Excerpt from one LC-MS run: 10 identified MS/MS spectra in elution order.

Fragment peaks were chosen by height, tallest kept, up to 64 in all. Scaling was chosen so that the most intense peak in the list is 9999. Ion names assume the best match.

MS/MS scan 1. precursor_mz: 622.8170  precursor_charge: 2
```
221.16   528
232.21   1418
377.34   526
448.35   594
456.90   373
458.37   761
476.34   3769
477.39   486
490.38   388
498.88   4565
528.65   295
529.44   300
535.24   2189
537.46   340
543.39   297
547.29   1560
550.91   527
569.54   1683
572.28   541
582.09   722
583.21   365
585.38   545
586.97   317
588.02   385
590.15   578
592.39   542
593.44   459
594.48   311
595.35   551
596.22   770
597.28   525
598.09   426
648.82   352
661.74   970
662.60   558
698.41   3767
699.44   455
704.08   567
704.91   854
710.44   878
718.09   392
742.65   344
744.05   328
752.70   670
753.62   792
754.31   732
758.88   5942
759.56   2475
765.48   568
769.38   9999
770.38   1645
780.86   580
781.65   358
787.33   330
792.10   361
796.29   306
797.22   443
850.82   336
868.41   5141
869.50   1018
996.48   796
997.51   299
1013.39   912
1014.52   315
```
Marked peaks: y2 = 232.21, y5 = 535.24, y6 = 698.41, y7 = 769.38, y8 = 868.41, y9^2 = 498.88, y10^2 = 572.28, b3 = 377.34, b4 = 476.34, b5 = 547.29, b6 = 710.44, b9 = 1013.39, b4-H2O = 458.37, b5-H2O = 529.44, a2 = 221.16, b4+i = 477.39, y6+i = 699.44, y7+i = 770.38, y8+i = 869.50, b9+i = 1014.52
Proposed peptide: TFKVAYSTDGR
Reliability: 99%
Alternative assignments: n/a
Error: -0.2 ppm
Taxon: Bos taurus

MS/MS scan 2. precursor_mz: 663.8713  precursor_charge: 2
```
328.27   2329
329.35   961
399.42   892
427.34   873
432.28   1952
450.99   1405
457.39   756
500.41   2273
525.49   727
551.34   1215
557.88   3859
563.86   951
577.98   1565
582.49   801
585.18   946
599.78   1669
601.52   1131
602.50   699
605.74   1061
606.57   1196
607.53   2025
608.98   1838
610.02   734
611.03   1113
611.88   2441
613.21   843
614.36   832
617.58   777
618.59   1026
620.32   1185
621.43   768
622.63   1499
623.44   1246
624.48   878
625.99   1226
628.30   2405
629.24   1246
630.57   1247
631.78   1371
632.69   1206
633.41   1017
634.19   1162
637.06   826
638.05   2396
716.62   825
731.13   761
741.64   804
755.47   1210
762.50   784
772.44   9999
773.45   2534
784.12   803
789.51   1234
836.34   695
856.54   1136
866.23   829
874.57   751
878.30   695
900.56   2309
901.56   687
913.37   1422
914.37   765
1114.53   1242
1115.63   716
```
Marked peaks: y4 = 432.28, y7 = 772.44, y8 = 900.56, y8^2 = 450.99, y9^2 = 500.41, y10 = 1114.53, y10^2 = 557.88, y11^2 = 607.53, b3 = 328.27, b4 = 427.34, y7+i = 773.45, y8+i = 901.56, y10+i = 1115.63
Proposed peptide: IVDVKNPEASVR
Reliability: 98%
Alternative assignments: n/a
Error: -1.7 ppm
Taxon: Bos taurus

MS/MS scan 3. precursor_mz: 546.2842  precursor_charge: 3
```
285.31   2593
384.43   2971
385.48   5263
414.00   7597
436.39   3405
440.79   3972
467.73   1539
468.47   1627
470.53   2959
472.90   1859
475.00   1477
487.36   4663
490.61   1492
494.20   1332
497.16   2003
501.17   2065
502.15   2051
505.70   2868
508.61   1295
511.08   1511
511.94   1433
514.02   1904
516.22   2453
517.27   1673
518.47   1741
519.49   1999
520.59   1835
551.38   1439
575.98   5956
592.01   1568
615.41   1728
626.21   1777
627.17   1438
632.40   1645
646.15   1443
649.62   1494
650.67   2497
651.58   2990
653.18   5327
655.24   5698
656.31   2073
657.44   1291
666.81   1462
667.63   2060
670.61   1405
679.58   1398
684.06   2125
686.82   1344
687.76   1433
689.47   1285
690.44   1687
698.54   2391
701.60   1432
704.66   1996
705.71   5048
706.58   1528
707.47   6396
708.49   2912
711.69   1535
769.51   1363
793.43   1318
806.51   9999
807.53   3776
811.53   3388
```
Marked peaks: y5 = 487.36, y8 = 769.51, y8^2 = 385.48, y9^2 = 414.00, y10^2 = 470.53, y15^2 = 655.24, y16^2 = 705.71, b9 = 698.54, b10 = 811.53, b14^2 = 575.98
Proposed peptide: AGVTGPSGAIGPQGPSGAR
Reliability: 90%
Alternative assignments: n/a
Error: -1.3 ppm
Taxon: Bos taurus

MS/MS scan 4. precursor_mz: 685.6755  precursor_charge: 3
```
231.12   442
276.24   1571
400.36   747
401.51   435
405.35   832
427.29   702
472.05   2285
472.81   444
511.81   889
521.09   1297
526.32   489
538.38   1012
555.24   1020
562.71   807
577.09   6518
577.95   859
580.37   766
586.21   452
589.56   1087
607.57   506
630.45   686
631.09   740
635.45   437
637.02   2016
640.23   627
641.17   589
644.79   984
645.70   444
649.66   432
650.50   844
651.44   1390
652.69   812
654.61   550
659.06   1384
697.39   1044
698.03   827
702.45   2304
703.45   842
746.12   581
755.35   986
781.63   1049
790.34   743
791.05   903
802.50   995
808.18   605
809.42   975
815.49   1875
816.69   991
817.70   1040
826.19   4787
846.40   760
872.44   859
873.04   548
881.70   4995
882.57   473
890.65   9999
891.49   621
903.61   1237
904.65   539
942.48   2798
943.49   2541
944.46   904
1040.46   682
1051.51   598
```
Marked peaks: y7 = 802.50, y8 = 903.61, y9 = 1040.46, y9^2 = 521.09, y10^2 = 589.56, y12^2 = 697.39, y13^2 = 755.35, y15^2 = 826.19, b3 = 405.35, b10^2 = 577.09, y14-H2O^2 = 781.63, y2 or b2 = 276.24, y17^3 or b17^3 = 637.02, b16-H2O^2 or y16-H2O^2 = 881.70, y16^2 or b16^2 = 890.65, y8+i = 904.65
Proposed peptide: FKEAADSEHHTLQALTEK
Reliability: 99%
Alternative assignments: n/a
Error: -1.1 ppm
Taxon: Bos taurus

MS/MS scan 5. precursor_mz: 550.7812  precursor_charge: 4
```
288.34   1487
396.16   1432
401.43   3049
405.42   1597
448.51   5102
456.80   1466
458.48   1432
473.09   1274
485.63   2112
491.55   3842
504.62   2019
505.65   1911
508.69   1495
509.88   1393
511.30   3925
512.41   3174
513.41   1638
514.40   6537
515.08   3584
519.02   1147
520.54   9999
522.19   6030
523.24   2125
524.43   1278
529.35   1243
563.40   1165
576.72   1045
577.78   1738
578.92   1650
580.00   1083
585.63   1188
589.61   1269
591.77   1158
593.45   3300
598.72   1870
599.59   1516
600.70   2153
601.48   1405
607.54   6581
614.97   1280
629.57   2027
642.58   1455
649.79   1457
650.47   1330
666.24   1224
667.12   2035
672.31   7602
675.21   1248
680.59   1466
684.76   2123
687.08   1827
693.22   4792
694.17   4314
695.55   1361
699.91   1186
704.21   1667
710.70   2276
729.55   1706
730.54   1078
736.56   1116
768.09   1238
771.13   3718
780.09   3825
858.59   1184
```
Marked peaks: y2 = 288.34, y3 = 401.43, y4 = 529.35, y5 = 642.58, y6 = 729.55, y7 = 858.59, b10^2 = 607.54, b11^3 = 448.51, b12^2 = 736.56, b12^3 = 491.55, b13^2 = 780.09, b13^3 = 520.54, y4-H2O = 511.30, b11^2 or y16^3 = 672.31
Proposed peptide: ADKNFRTENHEESIQILR
Reliability: 99%
Alternative assignments: n/a
Error: -3.4 ppm
Taxon: Bos taurus

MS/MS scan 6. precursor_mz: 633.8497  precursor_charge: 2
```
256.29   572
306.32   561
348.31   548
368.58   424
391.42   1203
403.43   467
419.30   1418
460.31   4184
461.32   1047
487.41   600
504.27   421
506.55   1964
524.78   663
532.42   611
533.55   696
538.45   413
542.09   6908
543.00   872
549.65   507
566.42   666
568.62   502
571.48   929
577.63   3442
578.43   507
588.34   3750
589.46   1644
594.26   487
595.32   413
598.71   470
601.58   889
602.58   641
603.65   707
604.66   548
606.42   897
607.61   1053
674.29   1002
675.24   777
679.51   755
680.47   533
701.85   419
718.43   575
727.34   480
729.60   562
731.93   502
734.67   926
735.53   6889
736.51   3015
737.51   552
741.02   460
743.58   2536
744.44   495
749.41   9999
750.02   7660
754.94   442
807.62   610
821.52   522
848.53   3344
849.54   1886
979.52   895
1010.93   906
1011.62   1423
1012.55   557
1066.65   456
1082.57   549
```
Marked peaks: y4 = 460.31, y5 = 588.34, y6 = 735.53, y7 = 848.53, y8 = 1011.62, y8^2 = 506.55, y9 = 1082.57, y9^2 = 542.09, y10^2 = 577.63, b3 = 256.29, b4 = 419.30, b5 = 532.42, b6 = 679.51, b7 = 807.62, y6-NH3 = 718.43, a4 = 391.42, y4+i = 461.32, y5+i = 589.46, y6+i = 736.51, y7+i = 849.54, y8+i = 1012.55
Proposed peptide: IAAYLFKGNNR
Reliability: 99%
Alternative assignments: n/a
Error: -2.5 ppm
Taxon: Bos taurus

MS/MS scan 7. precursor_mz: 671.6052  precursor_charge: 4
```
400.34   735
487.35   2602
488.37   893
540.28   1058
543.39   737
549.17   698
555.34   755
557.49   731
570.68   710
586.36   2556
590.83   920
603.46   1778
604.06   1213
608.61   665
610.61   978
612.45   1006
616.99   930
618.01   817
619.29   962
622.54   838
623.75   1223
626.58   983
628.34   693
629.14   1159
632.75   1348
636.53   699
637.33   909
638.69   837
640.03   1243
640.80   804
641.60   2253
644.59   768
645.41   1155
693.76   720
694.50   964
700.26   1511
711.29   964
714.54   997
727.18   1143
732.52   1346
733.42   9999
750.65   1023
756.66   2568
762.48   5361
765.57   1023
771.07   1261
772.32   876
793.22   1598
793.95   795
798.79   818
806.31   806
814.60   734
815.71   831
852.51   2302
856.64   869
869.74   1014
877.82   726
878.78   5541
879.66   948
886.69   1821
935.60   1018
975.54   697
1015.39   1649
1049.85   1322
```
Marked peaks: y3 = 400.34, y4 = 487.35, y5 = 586.36, y6 = 714.54, b11^2 = 590.83, b12^2 = 641.60, b15^2 = 771.07, b16^2 = 814.60, b17^2 = 878.78, b20^2 = 1049.85, b21^3 = 733.42, a5 = 555.34, y4+i = 488.37
Proposed peptide: ILEARPLSDKGTGDSSQITQVSPQR
Reliability: 99%
Alternative assignments: n/a
Error: -0.7 ppm

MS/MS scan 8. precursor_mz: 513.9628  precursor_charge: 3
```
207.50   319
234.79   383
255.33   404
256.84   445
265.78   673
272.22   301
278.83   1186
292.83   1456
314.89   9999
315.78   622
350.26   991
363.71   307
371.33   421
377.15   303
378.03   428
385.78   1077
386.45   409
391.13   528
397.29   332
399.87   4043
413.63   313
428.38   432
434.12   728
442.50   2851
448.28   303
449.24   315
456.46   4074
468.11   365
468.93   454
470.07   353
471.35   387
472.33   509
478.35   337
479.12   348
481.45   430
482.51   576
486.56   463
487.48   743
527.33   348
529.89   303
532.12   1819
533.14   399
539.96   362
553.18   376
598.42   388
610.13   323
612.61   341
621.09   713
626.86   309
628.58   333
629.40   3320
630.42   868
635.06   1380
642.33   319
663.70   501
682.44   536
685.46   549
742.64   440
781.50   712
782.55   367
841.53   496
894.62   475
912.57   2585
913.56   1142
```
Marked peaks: y2 = 272.22, y4 = 532.12, y5 = 629.40, y7 = 841.53, y8 = 912.57, b5^2 = 314.89, b6^2 = 350.26, b7^2 = 399.87, b8^2 = 456.46, b11^2 = 635.06, y4+i = 533.14, y5+i = 630.42, y8+i = 913.56
Proposed peptide: TRRVDAVIPPYPR
Reliability: 99%
Alternative assignments: n/a
Error: -1.0 ppm
Taxon: Bos taurus

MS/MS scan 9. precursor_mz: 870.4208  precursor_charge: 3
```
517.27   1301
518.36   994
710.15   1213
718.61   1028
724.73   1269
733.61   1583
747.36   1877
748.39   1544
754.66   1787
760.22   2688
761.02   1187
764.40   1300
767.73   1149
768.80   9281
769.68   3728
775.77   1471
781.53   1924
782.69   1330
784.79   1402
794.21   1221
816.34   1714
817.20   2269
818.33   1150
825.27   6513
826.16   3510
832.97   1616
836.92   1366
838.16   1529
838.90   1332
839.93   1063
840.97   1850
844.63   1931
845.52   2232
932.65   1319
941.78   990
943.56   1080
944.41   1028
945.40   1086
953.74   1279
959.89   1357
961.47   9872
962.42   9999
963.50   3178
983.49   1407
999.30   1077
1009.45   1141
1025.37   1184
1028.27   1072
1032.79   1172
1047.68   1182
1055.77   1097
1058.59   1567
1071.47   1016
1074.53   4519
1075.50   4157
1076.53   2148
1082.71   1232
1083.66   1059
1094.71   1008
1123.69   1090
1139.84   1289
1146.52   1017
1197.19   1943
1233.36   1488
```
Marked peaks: y5 = 517.27, y7 = 747.36, y9 = 961.47, y10 = 1074.53, b6 = 781.53, b13^2 = 768.80, b14^2 = 825.27, b19^2 = 1082.71, b20^2 = 1139.84, b6-NH3 = 764.40
Proposed peptide: DVKQFYDQALQQAIVDDDANNAK
Reliability: 90%
Alternative assignments: n/a
Error: +0.0 ppm
Taxon: Bos taurus

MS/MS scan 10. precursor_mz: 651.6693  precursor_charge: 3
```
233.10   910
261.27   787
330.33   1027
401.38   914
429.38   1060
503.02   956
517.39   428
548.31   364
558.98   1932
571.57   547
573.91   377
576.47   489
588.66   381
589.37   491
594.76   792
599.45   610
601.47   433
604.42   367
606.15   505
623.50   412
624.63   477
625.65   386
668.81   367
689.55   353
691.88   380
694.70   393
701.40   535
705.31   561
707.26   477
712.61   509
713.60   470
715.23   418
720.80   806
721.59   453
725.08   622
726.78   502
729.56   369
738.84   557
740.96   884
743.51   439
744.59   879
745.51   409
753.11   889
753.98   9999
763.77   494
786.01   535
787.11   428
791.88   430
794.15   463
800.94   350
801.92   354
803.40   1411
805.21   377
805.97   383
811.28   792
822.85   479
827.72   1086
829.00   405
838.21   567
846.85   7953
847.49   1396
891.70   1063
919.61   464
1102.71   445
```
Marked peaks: y5 = 517.39, y13^2 = 705.31, y14^2 = 753.98, y14^3 = 503.02, y15^2 = 803.40, b2 = 261.27, a2 = 233.10, b6^2 or b3-H2O = 330.33, b4-H2O or y4-NH3 = 429.38, y16^2 or b16^2 = 846.85
Proposed peptide: LFSVPDFVGDAC[Carbamidomethyl]KAIASR
Reliability: 99%
Alternative assignments: n/a
Error: +1.8 ppm
Taxon: Bos taurus

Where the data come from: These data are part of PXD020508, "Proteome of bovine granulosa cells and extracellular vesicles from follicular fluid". Sampled organism(s): Bos taurus. Sample details: material: follicular fluid extracellular vesicles; setting: small antral follicles 3-6 mm; extract: SDS-PAGE 10 bands, in-gel trypsin digest. Enzymatic digestion was performed using trypsin. Measurements were performed with LTQ Orbitrap Velos as the instrument. Low-resolution MS/MS; allow 0.5 m/z on fragment masses.